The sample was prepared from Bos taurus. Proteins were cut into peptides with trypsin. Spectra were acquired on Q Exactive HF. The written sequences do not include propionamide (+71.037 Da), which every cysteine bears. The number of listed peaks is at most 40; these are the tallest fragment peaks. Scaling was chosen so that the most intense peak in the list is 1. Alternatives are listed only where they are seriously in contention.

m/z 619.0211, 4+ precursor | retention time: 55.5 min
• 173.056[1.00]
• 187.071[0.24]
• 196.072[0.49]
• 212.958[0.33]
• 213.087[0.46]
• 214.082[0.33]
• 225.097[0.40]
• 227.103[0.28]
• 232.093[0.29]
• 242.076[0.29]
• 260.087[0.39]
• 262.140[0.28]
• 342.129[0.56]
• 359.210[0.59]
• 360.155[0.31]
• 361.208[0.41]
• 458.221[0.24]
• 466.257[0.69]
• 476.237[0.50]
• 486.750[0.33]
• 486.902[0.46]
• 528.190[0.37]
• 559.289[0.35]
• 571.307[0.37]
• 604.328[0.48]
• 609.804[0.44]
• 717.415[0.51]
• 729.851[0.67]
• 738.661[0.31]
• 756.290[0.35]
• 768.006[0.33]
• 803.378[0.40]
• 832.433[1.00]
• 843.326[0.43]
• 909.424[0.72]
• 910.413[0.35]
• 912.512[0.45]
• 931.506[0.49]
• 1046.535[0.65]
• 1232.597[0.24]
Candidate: DGSGDSHPDFPEDADVDLKDVDK
Confidence: very high, 99%
Error: -0.5 ppm
Bonds covered: 15 of 22
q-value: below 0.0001
Stretches of unproven order: D1-G2, G4-H7, P8-D9, P11-E12, D22-K23
Peak assignments:
- b2, 173.056
- internal-DA, 187.071
- internal-PD, 213.087
- internal-SH, 225.097
- internal-PE, 227.103
- a3, 232.093
- b3-18, 242.076
- b3, 260.087
- y2, 262.140
- internal-PED, 342.129
- y6^2, 359.210
- internal-PDF, 360.155
- y3, 361.208
- y4-18, 458.221
- y8^2, 466.257
- y4, 476.237
- y13^3, 486.902
- internal-PEDAD, 528.190
- y10^2, 559.289
- y5, 604.328
- y6, 717.415
- y13^2, 729.851
- y20^3, 738.661
- y14^2, 803.378
- y7, 832.433
- y16^2, 909.424
- y8, 931.506
- y9, 1046.535
- y11, 1232.597